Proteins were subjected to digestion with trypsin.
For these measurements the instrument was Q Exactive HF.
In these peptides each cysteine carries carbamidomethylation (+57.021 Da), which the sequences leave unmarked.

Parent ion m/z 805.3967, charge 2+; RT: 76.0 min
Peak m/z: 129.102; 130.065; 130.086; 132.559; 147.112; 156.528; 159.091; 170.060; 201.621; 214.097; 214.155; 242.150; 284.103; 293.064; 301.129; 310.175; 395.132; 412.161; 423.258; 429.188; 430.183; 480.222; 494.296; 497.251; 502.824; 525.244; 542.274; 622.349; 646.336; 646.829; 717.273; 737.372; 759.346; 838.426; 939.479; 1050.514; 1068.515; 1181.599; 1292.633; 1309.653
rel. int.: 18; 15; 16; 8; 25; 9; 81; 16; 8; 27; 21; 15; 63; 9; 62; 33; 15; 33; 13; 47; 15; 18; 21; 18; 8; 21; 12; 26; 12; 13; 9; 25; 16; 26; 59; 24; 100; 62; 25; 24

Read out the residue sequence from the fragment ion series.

Taking the precursor at m/z 805.3967 with its charge of 2+, we get a neutral mass of 1608.779 Da.

y ladder, read from the C-terminal end, beginning with water plus a proton (19.018):
y1 147.112: +128.094 = K
y2 310.175: +163.063 = Y
y3 423.258: +113.083 = L/I
y4 494.296: +71.038 = A
y5 622.349: +128.053 = Q
y6 737.372: +115.023 = D
y7 838.426: +101.054 = T
y8 939.479: +101.053 = T
y9 1068.515: +129.036 = E
y10 1181.599: +113.084 = L/I
y11 1309.653: +128.054 = Q
From the last y ion up to MH+: 300.13 = a mass that would fit H + Y, or N + W

The b-ion series, read from the N-terminus, with a start of 1.007 (one proton):
b2 301.129: +300.122 = a mass that would fit H + Y, or N + W
b3 429.188: +128.059 = Q
b4 542.274: +113.086 = L/I

Reading, N- to C-terminus: [300.122 Da]QLETTDQALYK (unresolved stretches are given as masses). L is written for L/I.

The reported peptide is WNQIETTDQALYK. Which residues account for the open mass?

300.122 Da is WN, whose residues add up to 300.122.
Calculated mass 1608.778 Da; observed 1608.779 Da.

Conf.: 99%
Matched peaks: y1 at 147.11, y2 at 310.18, y3 at 423.26, y4 at 494.30, y5 at 622.35, y6 at 737.37, y7 at 838.43, y8 at 939.48, y9 at 1068.52, y10 at 1181.60, y11 at 1309.65, b2 at 301.13, b3 at 429.19, b4 at 542.27, y1-H2O at 129.10, y1-NH3 at 130.09, y9-H2O at 1050.51, y11-NH3 at 1292.63, y11-H2O++ at 646.34, y11-NH3++ at 646.83, b2-NH3 at 284.10, b3-NH3 at 412.16, b4-NH3 at 525.24, int QI-CO at 214.16, int QI at 242.15, Imm-W at 159.09